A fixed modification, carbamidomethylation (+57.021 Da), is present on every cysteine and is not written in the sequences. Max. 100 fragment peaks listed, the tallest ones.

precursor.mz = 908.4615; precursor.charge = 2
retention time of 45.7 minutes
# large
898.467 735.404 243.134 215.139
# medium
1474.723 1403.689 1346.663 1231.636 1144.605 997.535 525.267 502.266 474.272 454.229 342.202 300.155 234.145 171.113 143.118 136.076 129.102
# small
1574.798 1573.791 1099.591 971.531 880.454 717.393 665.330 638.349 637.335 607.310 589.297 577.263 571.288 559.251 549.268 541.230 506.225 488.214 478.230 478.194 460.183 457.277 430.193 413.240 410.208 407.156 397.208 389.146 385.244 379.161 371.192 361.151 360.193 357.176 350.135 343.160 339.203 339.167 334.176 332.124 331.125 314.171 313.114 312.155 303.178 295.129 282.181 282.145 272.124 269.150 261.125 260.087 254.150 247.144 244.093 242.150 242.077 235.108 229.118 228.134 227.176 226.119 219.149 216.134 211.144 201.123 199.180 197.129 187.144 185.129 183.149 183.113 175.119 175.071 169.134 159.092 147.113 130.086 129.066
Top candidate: IEVAGN[Deamidated]SFVYPIAGYSK
Chance of being right: 99%
PTMs: deamidation on N6; Formula: C85H126N18O26; Calculated monoisotopic mass: 1814.9091 Da; Error: -0.3 ppm; Intensity explained: 85%; Bond coverage: 15 of 16; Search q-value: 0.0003; Protein: Lipoprotein (metQ, B6EHZ4); Taxon: Aliivibrio salmonicida; Neutral mass: 1814.908 Da
Interpreted peaks: 243.134 is b2, 735.404 is y7, 215.139 is a2, 898.467 is y8, 342.202 is b3, 525.267 is y5, 454.229 is y4, 997.535 is y9, 1144.605 is y10, 1403.689 is y13, 234.145 is y2, 136.076 is immonium Y, 1474.723 is y14, 171.113 is internal VA, 1346.663 is y12, 502.266 is internal PIAGY, 129.102 is y1-18, 1231.636 is y11, 143.118 is internal VA-28, 300.155 is internal EVA, 229.118 is internal EV, 183.149 is internal PI-28, 201.123 is internal EV-28, 211.144 is internal PI, 331.125 is internal AGN[Deamidated]S, 397.208 is y3, 339.203 is internal PIAG, 147.113 is y1, 282.181 is internal PIA, 282.145 is internal EVA-18, 717.393 is y7-18, 413.240 is b4, 228.134 is internal VAG, 242.150 is internal IAG, 216.134 is y2-18, 379.161 is internal AGYS, 1574.798 is y15 M+1, 357.176 is internal EVAG, 247.144 is internal FV, 638.349 is y6, 219.149 is internal FV-28, 260.087 is internal GN[Deamidated]S, 880.454 is y8-18, 343.160 is internal VAGN[Deamidated], 360.193 is internal VYP, 185.129 is internal IA, 589.297 is internal PIAGYS, 385.244 is a4, 261.125 is internal YP, 130.086 is y1-17, 244.093 is internal AGN[Deamidated], 350.135 is internal N[Deamidated]SF, 129.066 is internal AG, 235.108 is internal SF, 1573.791 is y15, 332.124 is internal N[Deamidated]SF-18, 242.077 is internal GN[Deamidated]S-18, 407.156 is internal GN[Deamidated]SF, 410.208 is internal FVY, 607.310 is y11-18^2, 334.176 is internal SFV

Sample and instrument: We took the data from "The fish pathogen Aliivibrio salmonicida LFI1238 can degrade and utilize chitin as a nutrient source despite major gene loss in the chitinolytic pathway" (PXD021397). Sample source (organism): Aliivibrio salmonicida LFI1238. Sample conditions: strain: LFI1238; medium: minimal medium with 1% beta-chitin as sole carbon source; time: mid-exponential phase. Enzyme used for proteolysis: trypsin. Measured on Q Exactive (HCD).